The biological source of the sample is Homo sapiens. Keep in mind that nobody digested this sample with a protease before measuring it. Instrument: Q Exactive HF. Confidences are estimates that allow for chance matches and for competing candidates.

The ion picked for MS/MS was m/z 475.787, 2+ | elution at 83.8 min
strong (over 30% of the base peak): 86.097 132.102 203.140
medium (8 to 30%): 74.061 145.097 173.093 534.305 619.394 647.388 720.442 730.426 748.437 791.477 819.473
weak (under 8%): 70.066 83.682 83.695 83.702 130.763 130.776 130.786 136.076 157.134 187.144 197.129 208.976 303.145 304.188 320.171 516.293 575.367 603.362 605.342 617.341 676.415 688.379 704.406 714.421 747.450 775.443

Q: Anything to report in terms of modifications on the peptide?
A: None.

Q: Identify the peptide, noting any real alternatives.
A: YRLTITAL
Estimated probability: 99%

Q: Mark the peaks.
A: 86.10 (L/I immonium) | 132.10 (y1) | 203.14 (y2) | 748.44 (b6) | 730.43 (b6-H2O) | 791.48 (a7) | 819.47 (b7) | 173.09 (int. TA) | 534.31 (b4) | 619.39 (a5) | 74.06 (T immonium) | 647.39 (b5) | 720.44 (a6) | 145.10 (int. TA-CO) | 320.17 (b2) | 303.15 (b2-NH3) | 136.08 (Y immonium) | 516.29 (b4-H2O) | 304.19 (y3)

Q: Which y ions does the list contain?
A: y1, y2 and y3.